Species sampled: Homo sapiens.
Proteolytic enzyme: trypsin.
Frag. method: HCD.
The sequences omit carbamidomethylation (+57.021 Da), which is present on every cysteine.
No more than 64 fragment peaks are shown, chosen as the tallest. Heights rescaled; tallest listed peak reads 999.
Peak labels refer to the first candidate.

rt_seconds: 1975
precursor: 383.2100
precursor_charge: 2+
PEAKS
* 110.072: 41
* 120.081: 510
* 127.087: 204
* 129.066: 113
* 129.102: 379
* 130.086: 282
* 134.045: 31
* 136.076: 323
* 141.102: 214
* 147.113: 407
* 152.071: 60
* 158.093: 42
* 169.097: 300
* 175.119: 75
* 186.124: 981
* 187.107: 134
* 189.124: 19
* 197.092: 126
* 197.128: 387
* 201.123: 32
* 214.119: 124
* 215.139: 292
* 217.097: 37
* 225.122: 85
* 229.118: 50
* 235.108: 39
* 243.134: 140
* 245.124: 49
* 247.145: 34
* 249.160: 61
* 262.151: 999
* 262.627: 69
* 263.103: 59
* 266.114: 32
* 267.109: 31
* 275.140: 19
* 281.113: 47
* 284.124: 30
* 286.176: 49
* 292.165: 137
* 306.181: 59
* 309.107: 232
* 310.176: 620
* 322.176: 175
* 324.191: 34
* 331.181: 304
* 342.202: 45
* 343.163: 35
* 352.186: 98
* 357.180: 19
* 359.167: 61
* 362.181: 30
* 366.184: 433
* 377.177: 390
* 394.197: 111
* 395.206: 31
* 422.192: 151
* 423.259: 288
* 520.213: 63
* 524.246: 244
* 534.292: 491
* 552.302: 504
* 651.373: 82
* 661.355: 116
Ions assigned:
* 147.113 = y1
* 310.176 = y2
* 423.259 = y3
* 552.302 = y4
* 651.373 = y5
* 214.119 = b2
* 343.163 = b3
* 129.102 = y1-H2O
* 130.086 = y1-NH3
* 292.165 = y2-H2O
* 534.292 = y4-H2O
* 197.092 = b2-NH3
* 186.124 = a2
* 342.202 = internal-VQ(+0.98)L
* 136.076 = Y immonium
Candidates, best first: {"NVQ(+0.98)LYK": "confident, 99%"}
Modified residues: deamidation on Q3
Explained intensity: 41%
Bond coverage: 5 of 5
Taxon: Homo sapiens
Measured neutral mass: 764.405 Da
Stretches of unproven order: none